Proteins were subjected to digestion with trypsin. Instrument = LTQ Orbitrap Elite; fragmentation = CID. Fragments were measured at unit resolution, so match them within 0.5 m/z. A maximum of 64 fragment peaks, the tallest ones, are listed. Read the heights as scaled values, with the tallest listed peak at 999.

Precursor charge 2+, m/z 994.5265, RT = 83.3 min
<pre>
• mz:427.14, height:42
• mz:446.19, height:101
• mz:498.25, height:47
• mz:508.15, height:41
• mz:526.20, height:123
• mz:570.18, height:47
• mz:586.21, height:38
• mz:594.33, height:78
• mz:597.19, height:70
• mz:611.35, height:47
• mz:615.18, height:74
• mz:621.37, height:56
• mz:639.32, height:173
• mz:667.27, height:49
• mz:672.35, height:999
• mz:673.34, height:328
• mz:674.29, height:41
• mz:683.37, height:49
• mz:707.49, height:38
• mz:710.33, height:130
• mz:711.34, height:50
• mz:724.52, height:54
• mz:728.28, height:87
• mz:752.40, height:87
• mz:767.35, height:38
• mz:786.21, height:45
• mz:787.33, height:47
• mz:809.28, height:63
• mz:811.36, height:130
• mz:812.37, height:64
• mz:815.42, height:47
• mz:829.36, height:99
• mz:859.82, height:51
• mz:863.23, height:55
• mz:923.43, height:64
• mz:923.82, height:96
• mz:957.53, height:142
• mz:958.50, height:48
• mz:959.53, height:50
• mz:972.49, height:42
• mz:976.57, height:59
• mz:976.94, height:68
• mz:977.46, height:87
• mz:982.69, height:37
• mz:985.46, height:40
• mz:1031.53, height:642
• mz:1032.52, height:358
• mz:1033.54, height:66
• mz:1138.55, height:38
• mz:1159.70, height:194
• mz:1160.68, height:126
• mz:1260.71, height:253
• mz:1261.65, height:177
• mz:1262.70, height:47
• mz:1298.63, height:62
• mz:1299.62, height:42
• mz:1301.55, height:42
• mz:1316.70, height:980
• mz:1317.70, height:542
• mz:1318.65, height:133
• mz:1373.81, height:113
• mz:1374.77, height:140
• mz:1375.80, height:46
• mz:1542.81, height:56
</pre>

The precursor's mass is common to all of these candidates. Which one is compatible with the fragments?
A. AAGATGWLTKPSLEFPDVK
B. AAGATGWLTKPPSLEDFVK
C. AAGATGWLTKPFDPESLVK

C fits best.

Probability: 99%
Fragment matches:
446.19,y(4)
597.19,b(7)-H2O
615.18,b(7)
672.35,y(6)
673.34,y(6)+i
710.33,b(8)-H2O
728.28,b(8)
787.33,y(7)
811.36,b(9)-H2O
812.37,b(9)-H2O+i
829.36,b(9)
923.82,y(17)^2
957.53,b(10)
958.50,b(10)+i
1031.53,y(9)
1032.52,y(9)+i
1159.70,y(10)
1160.68,y(10)+i
1260.71,y(11)
1261.65,y(11)+i
1298.63,b(13)-H2O
1316.70,b(13)
1317.70,b(13)+i
1373.81,y(12)